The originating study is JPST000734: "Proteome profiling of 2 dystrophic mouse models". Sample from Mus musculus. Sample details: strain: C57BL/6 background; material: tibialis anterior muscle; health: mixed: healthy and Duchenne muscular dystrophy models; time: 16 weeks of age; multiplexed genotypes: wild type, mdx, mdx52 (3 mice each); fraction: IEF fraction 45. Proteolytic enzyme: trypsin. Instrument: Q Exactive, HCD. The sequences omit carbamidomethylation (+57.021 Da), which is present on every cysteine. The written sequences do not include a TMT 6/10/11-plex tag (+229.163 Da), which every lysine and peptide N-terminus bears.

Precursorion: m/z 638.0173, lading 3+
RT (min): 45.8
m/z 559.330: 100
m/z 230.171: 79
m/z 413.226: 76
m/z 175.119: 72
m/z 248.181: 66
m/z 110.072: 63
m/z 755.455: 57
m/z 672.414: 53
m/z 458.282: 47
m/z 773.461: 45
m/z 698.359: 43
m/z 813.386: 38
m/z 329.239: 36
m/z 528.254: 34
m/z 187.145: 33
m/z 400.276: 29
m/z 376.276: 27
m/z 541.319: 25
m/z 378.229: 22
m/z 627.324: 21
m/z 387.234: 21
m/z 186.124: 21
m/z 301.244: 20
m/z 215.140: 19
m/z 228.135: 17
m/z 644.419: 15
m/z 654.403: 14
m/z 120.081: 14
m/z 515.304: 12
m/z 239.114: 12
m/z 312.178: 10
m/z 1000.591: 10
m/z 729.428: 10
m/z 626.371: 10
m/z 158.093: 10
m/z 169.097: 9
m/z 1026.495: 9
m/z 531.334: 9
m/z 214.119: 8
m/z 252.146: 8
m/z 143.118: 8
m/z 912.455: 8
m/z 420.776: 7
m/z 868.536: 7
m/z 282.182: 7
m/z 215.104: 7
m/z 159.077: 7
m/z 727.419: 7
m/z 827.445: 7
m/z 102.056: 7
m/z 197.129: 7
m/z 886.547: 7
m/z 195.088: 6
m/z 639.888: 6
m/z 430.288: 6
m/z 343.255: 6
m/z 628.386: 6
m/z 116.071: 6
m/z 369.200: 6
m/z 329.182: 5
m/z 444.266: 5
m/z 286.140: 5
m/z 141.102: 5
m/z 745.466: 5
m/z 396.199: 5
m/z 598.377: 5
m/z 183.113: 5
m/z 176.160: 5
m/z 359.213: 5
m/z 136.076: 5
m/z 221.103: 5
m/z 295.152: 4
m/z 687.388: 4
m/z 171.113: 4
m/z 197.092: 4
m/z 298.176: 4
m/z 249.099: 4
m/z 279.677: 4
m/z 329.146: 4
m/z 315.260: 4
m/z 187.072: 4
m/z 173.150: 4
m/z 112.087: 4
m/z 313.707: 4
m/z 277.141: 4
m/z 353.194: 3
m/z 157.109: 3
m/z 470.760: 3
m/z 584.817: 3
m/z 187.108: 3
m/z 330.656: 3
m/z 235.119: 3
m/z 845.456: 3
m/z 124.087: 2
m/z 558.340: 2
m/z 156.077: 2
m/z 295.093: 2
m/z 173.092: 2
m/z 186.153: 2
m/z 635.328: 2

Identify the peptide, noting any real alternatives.
VETITLNVDAVDTHR 99%

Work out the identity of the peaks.
| m/z | ion |
|---|---|
| 559.330 | b3 |
| 230.171 | intact tag |
| 413.226 | y3 |
| 175.119 | y1 |
| 110.072 | immonium H |
| 755.455 | b5-H2O |
| 672.414 | b4 |
| 458.282 | b2 |
| 773.461 | b5 |
| 698.359 | y6 |
| 813.386 | y7 |
| 329.239 | b1 |
| 528.254 | y4 |
| 187.145 | TI-CO internal |
| 541.319 | b3-H2O |
| 627.324 | y5 |
| 186.124 | NV-CO internal |
| 301.244 | a1 |
| 215.140 | TI internal |
| 228.135 | LN internal |
| 644.419 | a4 |
| 654.403 | b4-H2O |
| 239.114 | TH internal |
| 312.178 | y2 |
| 1000.591 | b7 |
| 158.093 | y1-NH3 |
| 1026.495 | y9 |
| 531.334 | a3 |
| 214.119 | NV internal |
| 143.118 | AV-CO internal |
| 912.455 | y8 |
| 868.536 | b6-H2O |
| 215.104 | VD internal |
| 159.077 | DA-CO internal |
| 102.056 | immonium E |
| 197.129 | TI-H2O internal |
| 886.547 | b6 |
| 430.288 | a2 |
| 329.182 | TLN internal |
| 286.140 | VDA internal |
| 745.466 | a5 |
| 396.199 | y3-NH3 |
| 221.103 | TH-H2O internal |
| 295.152 | y2-NH3 |
| 171.113 | AV internal |
| 329.146 | NVD internal |
| 187.072 | DA internal |
| 112.087 | immonium R-NH3 |
| 157.109 | y1-H2O |
| 187.108 | VD-CO internal |

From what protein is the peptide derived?
6-phosphofructo-2-kinase/fructose-2,6-bisphosphatase 2 (Pfkfb2, P70265), residues 435 to 449 (shared; other genes: 1).